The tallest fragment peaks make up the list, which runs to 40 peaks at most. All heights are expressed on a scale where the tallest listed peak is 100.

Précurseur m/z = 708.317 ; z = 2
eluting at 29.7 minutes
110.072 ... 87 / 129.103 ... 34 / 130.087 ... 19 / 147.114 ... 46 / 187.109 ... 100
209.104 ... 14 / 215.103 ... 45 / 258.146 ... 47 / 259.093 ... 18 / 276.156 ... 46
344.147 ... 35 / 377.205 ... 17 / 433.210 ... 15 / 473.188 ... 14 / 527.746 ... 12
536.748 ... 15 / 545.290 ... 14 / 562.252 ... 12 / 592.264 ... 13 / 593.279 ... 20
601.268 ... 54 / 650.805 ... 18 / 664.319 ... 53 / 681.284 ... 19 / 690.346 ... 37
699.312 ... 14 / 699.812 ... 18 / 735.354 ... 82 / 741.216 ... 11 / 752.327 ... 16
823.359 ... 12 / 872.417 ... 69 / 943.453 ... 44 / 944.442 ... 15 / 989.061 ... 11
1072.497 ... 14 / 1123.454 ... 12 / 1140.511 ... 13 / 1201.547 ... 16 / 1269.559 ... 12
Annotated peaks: 147.11 = y1, 276.16 = y2, 593.28 = y5, 664.32 = y6, 735.35 = y7, 872.42 = y8, 943.45 = y9, 1072.50 = y10, 536.75 = y10^2, 1201.55 = y11, 601.27 = y11^2, 650.81 = y12^2, 215.10 = b2, 344.15 = b3, 473.19 = b4, 681.28 = b6, 752.33 = b7, 823.36 = b8, 129.10 = y1-H2O, 130.09 = y1-NH3, 258.15 = y2-H2O, 527.75 = y10-H2O^2, 592.26 = y11-H2O^2, 187.11 = a2, 699.31 = p-H2O^2, 699.81 = p-NH3^2, 209.10 = internal AH, 259.09 = internal EE, 110.07 = H immonium
Possible sequences:
1. DVEEAHAASTEEK: 99%
Mods: none
Formula: C57H90N16O26
Cleavages seen: 10 of 12
Protein: m7GpppX diphosphatase (DCPS, Q96C86)
Residues the ladder does not order: S9-E11

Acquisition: Species sampled: Homo sapiens. For these spectra the fragmentation method was HCD.